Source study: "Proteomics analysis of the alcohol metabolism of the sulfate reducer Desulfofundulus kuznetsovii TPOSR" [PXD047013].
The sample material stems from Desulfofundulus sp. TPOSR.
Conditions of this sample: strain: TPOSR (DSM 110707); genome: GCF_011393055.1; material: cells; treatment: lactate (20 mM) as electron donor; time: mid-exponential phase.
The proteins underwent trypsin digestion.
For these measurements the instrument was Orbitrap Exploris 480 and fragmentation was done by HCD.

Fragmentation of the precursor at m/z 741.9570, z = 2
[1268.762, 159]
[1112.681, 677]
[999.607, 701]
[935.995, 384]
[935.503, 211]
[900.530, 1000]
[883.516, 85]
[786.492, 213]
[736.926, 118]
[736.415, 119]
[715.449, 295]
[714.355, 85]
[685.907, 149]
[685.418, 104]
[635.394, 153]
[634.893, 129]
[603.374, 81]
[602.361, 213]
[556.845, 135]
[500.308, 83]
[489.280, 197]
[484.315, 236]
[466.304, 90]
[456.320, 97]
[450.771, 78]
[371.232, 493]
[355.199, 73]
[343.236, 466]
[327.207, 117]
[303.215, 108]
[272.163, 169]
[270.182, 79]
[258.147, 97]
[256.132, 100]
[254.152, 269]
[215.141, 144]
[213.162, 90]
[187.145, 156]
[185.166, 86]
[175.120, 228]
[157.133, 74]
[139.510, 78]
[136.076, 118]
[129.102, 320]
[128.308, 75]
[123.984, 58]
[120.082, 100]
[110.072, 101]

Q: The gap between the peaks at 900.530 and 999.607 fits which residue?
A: A residue mass of 99.068, that of valine (V), matches the observed gap of 99.077.

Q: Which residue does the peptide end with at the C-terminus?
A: Arginine, written R.

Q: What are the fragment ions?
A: 175.120 is y1 +R, 303.215 is y2 +K, 489.280 is y4 +GE, 602.361 is y5 +I, 715.449 is y6 +I, 786.492 is y7 +A, 900.530 is y8 +N, 450.771 is y8^2+, 999.607 is y9 +V, 500.308 is y9^2+, 1112.681 is y10 +L, 556.845 is y10^2+, 1268.762 is y12 +GV, 634.893 is y12^2+, 685.418 is y13^2+ +T, 215.141 is b2 +LT, 272.163 is b3 +G, 371.232 is b4 +V, 484.315 is b5 +L, 883.516 is y8-NH3, 254.152 is b3-H2O, 466.304 is b5-H2O, 187.145 is a2, 343.236 is a4, 456.320 is a5, 185.166 is internal VL-CO, 213.162 is internal VL, 258.147 is internal EK, 270.182 is internal GVL, 327.207 is internal LVN, 635.394 is y12^2+ iso1

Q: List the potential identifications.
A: LTGVLVNAIIGEKR, near certain, 99%

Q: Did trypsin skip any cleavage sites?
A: 1 in total, after K13.

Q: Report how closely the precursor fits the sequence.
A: The m/z should be 741.9538 in theory, so the error is +4.4 ppm.

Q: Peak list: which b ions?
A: b2, b3, b4 and b5.

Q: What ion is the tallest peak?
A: m/z 900.530 is identified as y8, representing the last 8 residues (NAIIGEKR), charge 1+.